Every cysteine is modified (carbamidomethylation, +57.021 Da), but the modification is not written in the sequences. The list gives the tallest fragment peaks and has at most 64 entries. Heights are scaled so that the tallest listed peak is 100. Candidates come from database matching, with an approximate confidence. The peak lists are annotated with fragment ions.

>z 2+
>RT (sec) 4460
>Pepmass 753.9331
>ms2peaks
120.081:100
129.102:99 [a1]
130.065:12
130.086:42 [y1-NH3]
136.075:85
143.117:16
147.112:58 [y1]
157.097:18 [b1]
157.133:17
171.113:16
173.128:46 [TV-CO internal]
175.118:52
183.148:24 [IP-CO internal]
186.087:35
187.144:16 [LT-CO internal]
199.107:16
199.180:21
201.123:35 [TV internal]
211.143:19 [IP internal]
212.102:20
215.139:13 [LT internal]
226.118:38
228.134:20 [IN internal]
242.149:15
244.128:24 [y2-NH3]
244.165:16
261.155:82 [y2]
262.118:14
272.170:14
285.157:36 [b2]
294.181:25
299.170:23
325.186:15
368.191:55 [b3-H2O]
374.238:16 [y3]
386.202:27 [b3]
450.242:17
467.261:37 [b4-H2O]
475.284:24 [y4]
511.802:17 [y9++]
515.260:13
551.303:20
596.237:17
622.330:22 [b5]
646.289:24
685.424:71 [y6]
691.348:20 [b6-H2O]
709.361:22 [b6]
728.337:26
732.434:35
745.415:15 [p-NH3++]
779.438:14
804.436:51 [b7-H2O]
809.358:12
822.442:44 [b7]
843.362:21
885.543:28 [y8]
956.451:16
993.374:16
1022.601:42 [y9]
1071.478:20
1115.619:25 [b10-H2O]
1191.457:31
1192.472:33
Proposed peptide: [+43.0058]-LQTVHSIPLTINK (high)
Calculated monoisotopic mass: 1505.8566 Da
Backbone bonds with an ion: 11 of 12
From protein: Breakpoint cluster region protein (BCR, P11274)
Residues: 889-901
Observed mass: 1505.852 Da

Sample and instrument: Source organism: Homo sapiens. Recorded for this sample: run type: fraction series; strain: HEK293; material: cells; dose: 1 mg peptide; fraction: 06. Protease for the digest: trypsin. Fragmentation mode: HCD.